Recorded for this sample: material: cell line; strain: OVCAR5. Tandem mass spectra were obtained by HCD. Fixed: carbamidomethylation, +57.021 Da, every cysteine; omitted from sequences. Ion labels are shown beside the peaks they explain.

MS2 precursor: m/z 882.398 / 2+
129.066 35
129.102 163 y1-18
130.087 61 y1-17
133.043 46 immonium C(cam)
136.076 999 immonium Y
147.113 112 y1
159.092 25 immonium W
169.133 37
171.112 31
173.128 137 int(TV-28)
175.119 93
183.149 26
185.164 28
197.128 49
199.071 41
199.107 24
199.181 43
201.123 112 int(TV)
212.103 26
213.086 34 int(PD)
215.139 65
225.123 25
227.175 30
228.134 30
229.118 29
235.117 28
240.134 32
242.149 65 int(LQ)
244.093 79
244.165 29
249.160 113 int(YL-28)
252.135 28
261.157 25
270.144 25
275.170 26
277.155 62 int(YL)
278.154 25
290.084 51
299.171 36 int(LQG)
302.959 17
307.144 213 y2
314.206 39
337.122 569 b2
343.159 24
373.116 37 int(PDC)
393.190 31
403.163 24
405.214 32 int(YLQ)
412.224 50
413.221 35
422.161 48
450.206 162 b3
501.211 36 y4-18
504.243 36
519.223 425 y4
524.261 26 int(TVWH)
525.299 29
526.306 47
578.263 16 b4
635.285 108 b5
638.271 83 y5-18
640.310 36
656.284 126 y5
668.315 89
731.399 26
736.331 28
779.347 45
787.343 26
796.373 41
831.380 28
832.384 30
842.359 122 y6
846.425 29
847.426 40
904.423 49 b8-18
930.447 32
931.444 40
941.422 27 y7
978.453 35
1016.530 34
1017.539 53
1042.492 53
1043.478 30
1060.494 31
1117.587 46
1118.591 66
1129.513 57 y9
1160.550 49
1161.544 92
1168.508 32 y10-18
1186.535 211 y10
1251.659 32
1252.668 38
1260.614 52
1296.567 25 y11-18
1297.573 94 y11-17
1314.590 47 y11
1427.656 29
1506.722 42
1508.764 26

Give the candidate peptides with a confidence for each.
(+42.01)-MYLQGSTVWHPDCK
How sure: 99%
Not ruled out: none found

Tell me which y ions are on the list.
y1, y2, y4, y5, y6, y7, y9, y10 and y11.

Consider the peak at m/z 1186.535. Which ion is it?
The signal at m/z 1186.535 is annotated y10: the last 10 residues (GSTVWHPDCK), charge 1+.

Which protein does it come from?
Actin-binding LIM protein 1 (ABLIM1, O14639), residues 324 to 337.

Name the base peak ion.
m/z 136.076 is assigned as immonium Y, that is, the immonium ion of tyrosine.